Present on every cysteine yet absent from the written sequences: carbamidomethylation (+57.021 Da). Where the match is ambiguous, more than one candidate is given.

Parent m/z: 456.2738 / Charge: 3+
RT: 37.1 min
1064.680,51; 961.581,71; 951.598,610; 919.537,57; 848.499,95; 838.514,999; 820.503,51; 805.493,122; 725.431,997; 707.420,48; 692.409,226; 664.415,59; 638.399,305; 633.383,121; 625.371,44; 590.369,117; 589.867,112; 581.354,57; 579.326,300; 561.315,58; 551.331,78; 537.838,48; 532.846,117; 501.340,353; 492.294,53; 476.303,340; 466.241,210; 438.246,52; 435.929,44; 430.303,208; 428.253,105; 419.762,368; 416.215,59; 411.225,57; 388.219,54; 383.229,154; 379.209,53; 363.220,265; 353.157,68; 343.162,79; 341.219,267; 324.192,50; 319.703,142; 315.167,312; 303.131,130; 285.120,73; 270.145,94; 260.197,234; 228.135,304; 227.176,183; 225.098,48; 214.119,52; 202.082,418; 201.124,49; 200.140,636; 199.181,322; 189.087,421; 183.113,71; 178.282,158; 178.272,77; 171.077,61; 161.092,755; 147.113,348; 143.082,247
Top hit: TSNLLLSHAGILK (99%)
Molecular formula: C61H107N17O18 | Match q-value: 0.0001 | Residues the ladder does not order: G10-I11
What each peak is: 147.113 (y1) | 161.092 (a2) | 171.077 (b2-H2O) | 183.113 (internal LS-H2O) | 189.087 (b2) | 199.181 (internal LL-CO) | 200.140 (internal NL-CO) | 201.124 (internal LS) | 202.082 (internal SN) | 225.098 (internal SH) | 227.176 (internal LL) | 228.135 (internal NL) | 260.197 (y2) | 285.120 (b3-H2O) | 303.131 (b3) | 315.167 (internal SNL) | 319.703 (y6²⁺) | 341.219 (internal NLL) | 353.157 (internal SHAG) | 363.220 (y7²⁺) | 379.209 (internal HAGI) | 388.219 (a4) | 416.215 (b4) | 419.762 (y8²⁺) | 428.253 (internal SNLL) | 430.303 (y4) | 476.303 (y9²⁺) | 501.340 (y5) | 532.846 (y10²⁺) | 581.354 (y11-NH3²⁺) | 589.867 (y11²⁺) | 590.369 (y11²⁺+i) | 633.383 (y12²⁺) | 638.399 (y6) | 707.420 (y7-H2O) | 725.431 (y7) | 820.503 (y8-H2O) | 838.514 (y8) | 951.598 (y9) | 1064.680 (y10)

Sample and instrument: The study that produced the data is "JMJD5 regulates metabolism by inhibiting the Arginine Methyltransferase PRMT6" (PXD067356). Species listed for the study: Homo sapiens and Mus musculus. PAC digest on HILIC beads (KingFisher) with trypsin; nanoLC on 25 cm Aurora C18 column, 70 min gradient; Orbitrap Fusion Lumos, DIA mode (45 windows). Sample conditions: genotype: JMJD5 wild type. Protease for the digest: trypsin. Spectra were recorded on Orbitrap Fusion Lumos using HCD fragmentation.